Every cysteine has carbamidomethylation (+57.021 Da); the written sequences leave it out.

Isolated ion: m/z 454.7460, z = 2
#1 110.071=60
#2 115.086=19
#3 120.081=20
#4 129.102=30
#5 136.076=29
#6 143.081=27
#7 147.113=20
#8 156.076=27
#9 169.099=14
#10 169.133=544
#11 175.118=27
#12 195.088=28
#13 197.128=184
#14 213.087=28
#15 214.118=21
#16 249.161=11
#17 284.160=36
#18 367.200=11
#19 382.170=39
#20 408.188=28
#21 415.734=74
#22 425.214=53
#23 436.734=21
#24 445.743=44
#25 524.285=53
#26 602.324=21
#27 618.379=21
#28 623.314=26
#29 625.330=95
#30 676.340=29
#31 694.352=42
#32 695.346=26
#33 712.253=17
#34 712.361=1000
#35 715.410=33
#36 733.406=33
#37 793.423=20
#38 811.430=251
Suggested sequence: PVSTVYSR
Confidence in the match: 0.99
Modifications: none
Monoisotopic mass: 907.4763 Da
Mass error: +1.2 ppm
Explained intensity: 80%
Bonds covered: 6 of 7
Neutral mass: 907.477 Da
Specificity: one end was not made by the enzyme
Peak annotations:
#1 110.071=60 [unassigned]
#2 115.086=19 [unassigned]
#3 120.081=20 [unassigned]
#4 129.102=30 [unassigned]
#5 136.076=29 [imm Y]
#6 143.081=27 [unassigned]
#7 147.113=20 [unassigned]
#8 156.076=27 [unassigned]
#9 169.099=14 [unassigned]
#10 169.133=544 [a2]
#11 175.118=27 [y1]
#12 195.088=28 [unassigned]
#13 197.128=184 [b2]
#14 213.087=28 [unassigned]
#15 214.118=21 [unassigned]
#16 249.161=11 [unassigned]
#17 284.160=36 [b3]
#18 367.200=11 [b4-H2O]
#19 382.170=39 [unassigned]
#20 408.188=28 [y3-NH3]
#21 415.734=74 [unassigned]
#22 425.214=53 [y3]
#23 436.734=21 [unassigned]
#24 445.743=44 [precursor-H2O++]
#25 524.285=53 [y4]
#26 602.324=21 [unassigned]
#27 618.379=21 [unassigned]
#28 623.314=26 [unassigned]
#29 625.330=95 [y5]
#30 676.340=29 [unassigned]
#31 694.352=42 [y6-H2O]
#32 695.346=26 [y6-H2O isotope]
#33 712.253=17 [unassigned]
#34 712.361=1000 [y6]
#35 715.410=33 [unassigned]
#36 733.406=33 [unassigned]
#37 793.423=20 [y7-H2O]
#38 811.430=251 [y7]

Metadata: Recorded for this sample: run type: standard; material: synthetic tryptic peptide pool. Spectra from Orbitrap Fusion ETD, fragmentation method HCD. Source: synthetic peptides.